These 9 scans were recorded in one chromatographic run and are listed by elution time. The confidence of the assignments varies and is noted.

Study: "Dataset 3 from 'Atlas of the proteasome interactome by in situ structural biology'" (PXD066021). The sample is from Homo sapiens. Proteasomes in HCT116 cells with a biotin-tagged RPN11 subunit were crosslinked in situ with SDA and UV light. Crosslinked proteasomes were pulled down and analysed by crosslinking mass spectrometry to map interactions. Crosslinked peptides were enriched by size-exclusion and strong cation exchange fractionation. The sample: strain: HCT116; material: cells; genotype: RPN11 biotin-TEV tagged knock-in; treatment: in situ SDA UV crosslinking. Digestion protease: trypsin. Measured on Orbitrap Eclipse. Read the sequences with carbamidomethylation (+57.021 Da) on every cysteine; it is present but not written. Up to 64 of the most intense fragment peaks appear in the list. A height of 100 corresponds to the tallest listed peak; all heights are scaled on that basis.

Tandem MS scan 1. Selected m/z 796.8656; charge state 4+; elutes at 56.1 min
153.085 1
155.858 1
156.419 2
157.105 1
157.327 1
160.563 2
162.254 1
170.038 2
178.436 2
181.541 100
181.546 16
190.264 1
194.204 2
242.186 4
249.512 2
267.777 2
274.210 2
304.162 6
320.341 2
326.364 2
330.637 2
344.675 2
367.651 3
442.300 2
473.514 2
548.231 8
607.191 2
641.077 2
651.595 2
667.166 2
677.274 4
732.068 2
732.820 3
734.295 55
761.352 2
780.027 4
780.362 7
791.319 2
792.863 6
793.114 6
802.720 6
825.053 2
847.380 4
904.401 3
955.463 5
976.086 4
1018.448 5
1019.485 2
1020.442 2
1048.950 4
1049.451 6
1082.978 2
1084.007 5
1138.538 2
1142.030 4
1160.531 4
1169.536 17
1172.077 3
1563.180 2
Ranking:
- LKPLM(ox)DVDEEIQNHVMEENGIGEEDER	about even
- LKPLMDVDEEIQNHVM(ox)EENGIGEEDER	about even
From protein: Proteasome activator complex subunit 4 (PSME4, Q14997)
Peak labels under the best match: 304.162 [y2] | 548.231 [y4] | 677.274 [y5] | 734.295 [y6] | 367.651 [y6^2] | 847.380 [y7] | 904.401 [y8] | 1018.448 [y9] | 242.186 [b2] | 1019.485 [b17^2] | 1084.007 [b18^2] | 1169.536 [b20^2] | 780.027 [b20^3] | 1160.531 [b20-H2O^2] | 780.362 [b20^3 13C]

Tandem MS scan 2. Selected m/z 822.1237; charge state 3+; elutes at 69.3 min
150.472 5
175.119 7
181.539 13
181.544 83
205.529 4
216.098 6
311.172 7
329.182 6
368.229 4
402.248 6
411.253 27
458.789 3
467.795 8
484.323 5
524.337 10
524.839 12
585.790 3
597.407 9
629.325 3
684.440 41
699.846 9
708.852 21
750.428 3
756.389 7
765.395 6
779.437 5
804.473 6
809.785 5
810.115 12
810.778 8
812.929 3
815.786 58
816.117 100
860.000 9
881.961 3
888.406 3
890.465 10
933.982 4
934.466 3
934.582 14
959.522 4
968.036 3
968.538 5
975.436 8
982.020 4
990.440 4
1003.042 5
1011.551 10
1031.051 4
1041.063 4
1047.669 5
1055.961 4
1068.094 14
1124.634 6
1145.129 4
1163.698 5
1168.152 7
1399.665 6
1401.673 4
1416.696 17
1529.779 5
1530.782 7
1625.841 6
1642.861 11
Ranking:
- EKVIPDEVHQNQILRELYLK	about even
Peak labels: 411.253 [y6^2] | 934.582 [y7] | 467.795 [y7^2] | 1047.669 [y8] | 524.337 [y8^2] | 804.473 [y6-NH3] | 402.248 [y6-H2O^2] | 458.789 [y7-H2O^2] | 524.839 [y8^2 13C]

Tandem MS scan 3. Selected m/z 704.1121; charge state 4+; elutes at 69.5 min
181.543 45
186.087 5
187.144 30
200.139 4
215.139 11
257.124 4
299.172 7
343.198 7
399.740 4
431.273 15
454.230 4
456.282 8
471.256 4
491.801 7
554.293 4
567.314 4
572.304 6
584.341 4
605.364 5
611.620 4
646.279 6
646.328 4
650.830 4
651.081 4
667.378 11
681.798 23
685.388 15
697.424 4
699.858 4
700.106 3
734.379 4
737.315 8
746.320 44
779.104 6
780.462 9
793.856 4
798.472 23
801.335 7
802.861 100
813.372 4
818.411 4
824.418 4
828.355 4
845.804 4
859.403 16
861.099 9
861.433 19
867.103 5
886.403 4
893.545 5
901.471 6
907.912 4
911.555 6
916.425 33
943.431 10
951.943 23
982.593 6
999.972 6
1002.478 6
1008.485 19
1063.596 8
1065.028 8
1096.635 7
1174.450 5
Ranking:
- TIQQTLILANILEACEHMTSDQRK	almost certain
Precursor mass error: -0.7 ppm | Intensity explained: 75% | Bonds covered: 16 of 23 | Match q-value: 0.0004 | From protein: Exosome complex component RRP40 (EXOSC3, Q9NQT5) | Residues the ladder does not order: T1-I2, C15-E16, H17-M18, T19-D21, Q22-K24
Peak labels: 431.273 [y3] | 734.379 [y6] | 1002.478 [y8] | 646.279 [y10^2] | 681.798 [y11^2] | 746.320 [y12^2] | 802.861 [y13^2] | 859.403 [y14^2] | 916.425 [y15^2] | 951.943 [y16^2] | 1008.485 [y17^2] | 1065.028 [y18^2] | 824.418 [y21^3] | 867.103 [y22^3] | 215.139 [b2] | 343.198 [b3] | 471.256 [b4] | 572.304 [b5] | 685.388 [b6] | 798.472 [b7] | 911.555 [b8] | 982.593 [b9] | 1096.635 [b10] | 737.315 [y12-H2O^2] | 793.856 [y13-H2O^2] | 907.912 [y15-NH3^2] | 943.431 [y16-NH3^2] | 999.972 [y17-NH3^2] | 454.230 [b4-NH3] | 554.293 [b5-H2O] | 667.378 [b6-H2O] | 780.462 [b7-H2O] | 893.545 [b8-H2O] | 187.144 [a2] | 699.858 [precursor-NH3^4] | 186.087 [int AN] | 257.124 [int QQ] | 299.172 [int LAN] | 456.282 [int QTLI] | 700.106 [precursor-NH3^4 13C]

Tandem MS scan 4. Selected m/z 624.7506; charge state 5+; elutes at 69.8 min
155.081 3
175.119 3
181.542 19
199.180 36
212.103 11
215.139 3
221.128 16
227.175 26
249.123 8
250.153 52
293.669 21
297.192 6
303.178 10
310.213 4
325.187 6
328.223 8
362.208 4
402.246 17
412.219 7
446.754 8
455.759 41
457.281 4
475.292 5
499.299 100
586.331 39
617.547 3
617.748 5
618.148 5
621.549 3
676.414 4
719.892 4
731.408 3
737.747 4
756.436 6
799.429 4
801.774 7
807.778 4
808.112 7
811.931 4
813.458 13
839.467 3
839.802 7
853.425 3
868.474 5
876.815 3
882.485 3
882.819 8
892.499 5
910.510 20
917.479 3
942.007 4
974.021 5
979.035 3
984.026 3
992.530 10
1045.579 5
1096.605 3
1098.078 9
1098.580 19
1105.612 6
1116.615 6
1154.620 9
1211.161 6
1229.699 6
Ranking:
- ILTFLETYLASGHQKPLPTVPGGLSPVQR	highly likely
Precursor mass error: -0.4 ppm | Intensity explained: 76% | Bonds covered: 13 of 28 | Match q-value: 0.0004 | From protein: T-complex protein 11-like protein 1 (TCP11L1, Q9NUJ3) | Residues the ladder does not order: L5-E6, T7-V20
Peak labels: 175.119 [y1] | 303.178 [y2] | 402.246 [y3] | 499.299 [y4] | 250.153 [y4^2] | 586.331 [y5] | 293.669 [y5^2] | 756.436 [y7] | 813.458 [y8] | 910.510 [y9] | 455.759 [y9^2] | 801.774 [y23^3] | 882.485 [y25^3] | 227.175 [b2] | 328.223 [b3] | 475.292 [b4] | 1105.612 [b20^2] | 1211.161 [b23^2] | 807.778 [b23^3] | 892.499 [y9-H2O] | 446.754 [y9-H2O^2] | 310.213 [b3-H2O] | 457.281 [b4-H2O] | 1096.605 [b20-H2O^2] | 199.180 [a2] | 155.081 [int PG] | 212.103 [int PGG] | 215.139 [int LT] | 221.128 [int TF-CO] | 249.123 [int TF] | 325.187 [int PVQ] | 362.208 [int LTF] | 412.219 [int SPVQ] | 808.112 [b23^3 13C] | 882.819 [y25^3 13C]

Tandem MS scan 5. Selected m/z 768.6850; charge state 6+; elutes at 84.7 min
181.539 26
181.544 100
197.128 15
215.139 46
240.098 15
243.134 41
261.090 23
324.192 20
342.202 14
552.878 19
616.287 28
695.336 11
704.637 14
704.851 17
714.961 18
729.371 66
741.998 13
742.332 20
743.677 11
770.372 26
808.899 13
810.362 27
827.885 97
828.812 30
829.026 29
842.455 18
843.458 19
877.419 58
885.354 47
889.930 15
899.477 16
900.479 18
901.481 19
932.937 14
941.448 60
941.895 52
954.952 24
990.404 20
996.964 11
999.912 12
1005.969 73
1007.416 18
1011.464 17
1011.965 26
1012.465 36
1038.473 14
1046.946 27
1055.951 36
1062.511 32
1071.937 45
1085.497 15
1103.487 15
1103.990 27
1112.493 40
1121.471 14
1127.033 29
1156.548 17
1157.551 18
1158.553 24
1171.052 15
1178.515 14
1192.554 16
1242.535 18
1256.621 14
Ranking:
- EIVPYNM(ox)AHNAEHEACDLLMEIEQVDMLEKDIDENAYAK	highly likely
Precursor mass error: +0.3 ppm | Intensity explained: 52% | Bonds covered: 16 of 38 | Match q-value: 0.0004 | From protein: 26S proteasome non-ATPase regulatory subunit 2 (PSMD2, Q13200) | Residues the ladder does not order: E1-I2, P4-C16, D17-L18, L28-K30, D31-I32, E34-K39
Peak labels: 695.336 [y6] | 810.362 [y7] | 1038.473 [y9] | 704.851 [y12^2] | 770.372 [y13^2] | 827.885 [y14^2] | 877.419 [y15^2] | 941.448 [y16^2] | 1005.969 [y17^2] | 1062.511 [y18^2] | 1127.033 [y19^2] | 1192.554 [y20^2] | 243.134 [b2] | 342.202 [b3] | 941.895 [b16^2] | 1055.951 [b18^2] | 1112.493 [b19^2] | 741.998 [b19^3] | 1242.535 [b21^2] | 932.937 [y16-NH3^2] | 996.964 [y17-H2O^2] | 324.192 [b3-H2O] | 990.404 [b17-H2O^2] | 1046.946 [b18-H2O^2] | 1103.487 [b19-H2O^2] | 1103.990 [b19-NH3^2] | 215.139 [a2] | 197.128 [int VP] | 261.090 [int ME] | 742.332 [b19^3 13C]

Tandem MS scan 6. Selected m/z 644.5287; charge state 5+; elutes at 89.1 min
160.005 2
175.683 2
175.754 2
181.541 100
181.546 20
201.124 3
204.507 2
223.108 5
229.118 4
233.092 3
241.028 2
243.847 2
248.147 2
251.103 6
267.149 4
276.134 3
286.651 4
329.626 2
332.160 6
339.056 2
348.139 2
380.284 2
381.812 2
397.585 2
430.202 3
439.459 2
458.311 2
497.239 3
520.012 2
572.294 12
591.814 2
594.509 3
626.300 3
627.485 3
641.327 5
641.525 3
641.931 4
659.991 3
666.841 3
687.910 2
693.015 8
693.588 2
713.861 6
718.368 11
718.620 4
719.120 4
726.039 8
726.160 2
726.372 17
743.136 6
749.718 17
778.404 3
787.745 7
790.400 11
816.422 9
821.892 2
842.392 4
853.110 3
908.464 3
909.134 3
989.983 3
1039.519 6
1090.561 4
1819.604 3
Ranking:
- YSVFFQSLAVVEQEMKKDWLFAPHYR	highly likely
Precursor mass error: +0.4 ppm | Intensity explained: 31% | Bonds covered: 10 of 25 | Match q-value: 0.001 | From protein: 26S proteasome non-ATPase regulatory subunit 6 (PSMD6, Q15008) | Residues the ladder does not order: Y1-S2, V3-F4, F5-Q6, S7-L8, E12-K16, K17-L20, F21-A22, P23-R26
Peak labels: 572.294 [y4] | 286.651 [y4^2] | 790.400 [y6] | 666.841 [y10^2] | 659.991 [y15^3] | 693.015 [y16^3] | 726.039 [y17^3] | 749.718 [y18^3] | 816.422 [y20^3] | 594.509 [y24^5] | 251.103 [b2] | 497.239 [b4] | 233.092 [b2-H2O] | 332.160 [b3-H2O] | 626.300 [b5-H2O] | 223.108 [a2] | 726.372 [y17^3 13C]

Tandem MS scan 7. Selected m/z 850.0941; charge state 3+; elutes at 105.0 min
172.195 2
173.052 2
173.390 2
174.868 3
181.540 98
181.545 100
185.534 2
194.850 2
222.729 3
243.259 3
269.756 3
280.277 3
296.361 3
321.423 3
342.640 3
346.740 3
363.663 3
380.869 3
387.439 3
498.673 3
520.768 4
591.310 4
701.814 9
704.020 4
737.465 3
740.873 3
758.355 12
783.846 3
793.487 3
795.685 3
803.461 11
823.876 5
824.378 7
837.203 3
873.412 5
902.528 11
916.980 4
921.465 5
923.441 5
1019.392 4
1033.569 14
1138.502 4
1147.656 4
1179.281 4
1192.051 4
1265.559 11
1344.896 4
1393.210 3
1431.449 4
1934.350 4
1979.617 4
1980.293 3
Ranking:
- DSYLTHCFLQHLMVVLSSLER	highly likely
Precursor mass error: -0.4 ppm | Intensity explained: 21% | Bonds covered: 6 of 20 | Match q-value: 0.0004 | From protein: Nischarin (NISCH, Q9Y2I1) | Residues the ladder does not order: D1-Q10, V15-L16, S17-R21
Peak labels: 591.310 [y5] | 803.461 [y7] | 902.528 [y8] | 1033.569 [y9] | 1265.559 [b10] | 701.814 [b11^2] | 758.355 [b12^2] | 823.876 [b13^2] | 873.412 [b14^2] | 824.378 [b13^2 13C]

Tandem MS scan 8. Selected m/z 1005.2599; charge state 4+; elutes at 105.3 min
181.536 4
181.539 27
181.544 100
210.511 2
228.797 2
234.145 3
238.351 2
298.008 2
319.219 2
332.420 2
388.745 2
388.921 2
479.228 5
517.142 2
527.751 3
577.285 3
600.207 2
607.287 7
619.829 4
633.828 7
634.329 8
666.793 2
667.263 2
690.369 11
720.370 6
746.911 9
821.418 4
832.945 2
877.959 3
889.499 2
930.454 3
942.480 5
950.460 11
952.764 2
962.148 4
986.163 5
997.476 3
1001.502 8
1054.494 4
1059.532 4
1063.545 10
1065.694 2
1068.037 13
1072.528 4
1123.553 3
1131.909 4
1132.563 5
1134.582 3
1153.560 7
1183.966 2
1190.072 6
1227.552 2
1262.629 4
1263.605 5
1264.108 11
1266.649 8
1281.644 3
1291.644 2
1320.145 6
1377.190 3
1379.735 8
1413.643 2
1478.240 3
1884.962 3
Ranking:
- FHGILDQGEGVLIIFDEPPVDKTYEAALETIQNMSK	highly likely
Precursor mass error: +0.6 ppm | Intensity explained: 47% | Bonds covered: 17 of 35 | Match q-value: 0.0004 | From protein: 26S proteasome non-ATPase regulatory subunit 11 (PSMD11, O00231) | Residues the ladder does not order: F1-E9, P18-A26, N33-M34, S35-K36
Peak labels: 234.145 [y2] | 479.228 [y4] | 607.287 [y5] | 720.370 [y6] | 821.418 [y7] | 950.460 [y8] | 1063.545 [y9] | 1134.582 [y10] | 1068.037 [y19^2] | 1132.563 [y20^2] | 1190.072 [y21^2] | 1263.605 [y22^2] | 1320.145 [y23^2] | 997.476 [b9] | 1054.494 [b10] | 527.751 [b10^2] | 1153.560 [b11] | 577.285 [b11^2] | 1266.649 [b12] | 633.828 [b12^2] | 1379.735 [b13] | 690.369 [b13^2] | 746.911 [b14^2] | 877.959 [b16^2] | 942.480 [b17^2] | 962.148 [b26^3] | 1478.240 [b27^2] | 1059.532 [y19-NH3^2] | 1123.553 [y20-H2O^2] | 634.329 [b12^2 13C] | 1264.108 [y22^2 13C]

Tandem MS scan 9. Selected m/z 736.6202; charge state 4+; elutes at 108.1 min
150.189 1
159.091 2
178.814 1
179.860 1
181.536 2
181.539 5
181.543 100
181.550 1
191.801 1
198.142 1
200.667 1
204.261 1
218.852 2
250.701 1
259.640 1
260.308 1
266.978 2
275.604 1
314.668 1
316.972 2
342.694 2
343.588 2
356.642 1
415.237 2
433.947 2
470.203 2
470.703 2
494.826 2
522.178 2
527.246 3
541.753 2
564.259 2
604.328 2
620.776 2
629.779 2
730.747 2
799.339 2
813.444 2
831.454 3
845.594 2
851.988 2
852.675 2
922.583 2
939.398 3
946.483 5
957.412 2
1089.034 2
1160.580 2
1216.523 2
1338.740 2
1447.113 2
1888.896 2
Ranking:
- DHGM(ox)LSAAASLGMILLWDVDGGLTQIDK	highly likely
Precursor mass error: -0.0 ppm | Intensity explained: 17% | Bonds covered: 8 of 27 | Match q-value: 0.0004 | From protein: 26S proteasome non-ATPase regulatory subunit 2 (PSMD2, Q13200) | Residues the ladder does not order: D1-A8, A9-S10, L11-G12, I14-W17, D18-V19, G21-L23, T24-K28
Peak labels: 604.328 [y5] | 831.454 [y8] | 946.483 [y9] | 1160.580 [y11] | 799.339 [b8] | 957.412 [b10] | 564.259 [b12^2] | 629.779 [b13^2] | 813.444 [y8-H2O] | 939.398 [b10-H2O] | 470.203 [b10-H2O^2] | 620.776 [b13-H2O^2] | 159.091 [W immonium] | 470.703 [b10-H2O^2 13C]